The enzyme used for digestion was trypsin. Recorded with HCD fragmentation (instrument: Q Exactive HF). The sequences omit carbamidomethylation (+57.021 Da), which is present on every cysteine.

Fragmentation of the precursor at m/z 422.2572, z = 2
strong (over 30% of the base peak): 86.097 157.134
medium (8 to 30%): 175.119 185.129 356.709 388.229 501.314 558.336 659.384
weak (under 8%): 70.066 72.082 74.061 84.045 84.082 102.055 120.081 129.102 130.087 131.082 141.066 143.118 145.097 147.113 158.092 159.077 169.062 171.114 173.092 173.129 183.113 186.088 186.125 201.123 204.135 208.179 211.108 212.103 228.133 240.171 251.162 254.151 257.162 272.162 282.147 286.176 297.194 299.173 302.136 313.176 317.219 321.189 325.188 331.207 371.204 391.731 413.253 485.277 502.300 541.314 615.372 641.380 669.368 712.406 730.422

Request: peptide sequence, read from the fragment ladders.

Precursor m/z 422.2572, charge 2+, neutral mass 842.500 Da.

The y ions, taken from the C-terminus, build up from water plus a proton (19.018):
y1 175.119: +156.101 = R
y(n) 331.207: +156.088 = a mass that would fit R, or G + V
y(n) 388.229: +57.022 = G
y(n) 501.314: +113.085 = L/I
y(n) 558.336: +57.022 = G
y(n) 659.384: +101.048 = T
y(n) 730.422: +71.038 = A
What is left from the last y ion to MH+: 113.09 = L/I

Here is the b series, read from the N-terminus and starting from a proton (1.007):
b2 185.129: +184.122 = a mass that would fit A + L/I
b3 286.176: +101.047 = T

Combined: LATGLG<gap 156.088>R. These steps give only the mass of each gap. Leu and Ile weigh the same, so both are written L.

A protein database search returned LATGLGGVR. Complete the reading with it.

- GV: calculated 156.090, observed 156.088
Whole peptide: calculated 842.497 Da, measured 842.500.

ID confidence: very strong
Fragment assignments:
- imm V, 72.082
- imm T, 74.061
- imm L/I, 86.097
- internal TG-CO, 131.082
- internal TG-H2O, 141.066
- internal GL-CO, 143.118
- internal AT-CO, 145.097
- a2, 157.134
- y1-NH3, 158.092
- internal TG, 159.077
- internal GL, 171.114
- internal AT, 173.092
- y1, 175.119
- b2, 185.129
- internal GLG, 228.133
- y5 2+, 251.162
- internal TGL-H2O, 254.151
- y2-NH3, 257.162
- internal TGL, 272.162
- b3, 286.176
- y7-H2O 2+, 321.189
- b4-H2O, 325.188
- y3, 331.207
- y8-H2O 2+, 356.709
- y4-NH3, 371.204
- y4, 388.229
- p-H2O 2+, 413.253
- y5, 501.314
- y6-NH3, 541.314
- y6, 558.336
- y7-H2O, 641.380
- y7, 659.384
- y8-H2O, 712.406
- y8, 730.422